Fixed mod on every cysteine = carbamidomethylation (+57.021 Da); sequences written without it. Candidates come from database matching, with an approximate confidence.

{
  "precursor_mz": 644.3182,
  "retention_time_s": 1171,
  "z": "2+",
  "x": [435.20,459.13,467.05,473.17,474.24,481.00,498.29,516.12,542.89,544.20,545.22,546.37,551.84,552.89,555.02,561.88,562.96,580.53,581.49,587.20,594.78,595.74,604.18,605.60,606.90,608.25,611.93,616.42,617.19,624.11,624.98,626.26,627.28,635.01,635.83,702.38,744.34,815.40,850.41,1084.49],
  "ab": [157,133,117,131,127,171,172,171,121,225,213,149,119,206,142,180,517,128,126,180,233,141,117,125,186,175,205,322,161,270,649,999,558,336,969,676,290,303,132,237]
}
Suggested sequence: ASDAQAQAAQAAGK (0.90)
Theoretical neutral mass: 1286.6215 Da
Error: +0.3 ppm
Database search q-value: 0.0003
Explained peaks:
474.24  y5
616.42  y7 +AA
744.34  y8 +Q
815.40  y9 +A
473.17  b5
544.20  b6 +A
1084.49  b12
516.12  a6
635.01  precursor-H2O²⁺

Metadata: Digestion was done with trypsin. Note that fragmentation was by CID. Fragment masses are of low resolution, good to about 0.5 m/z.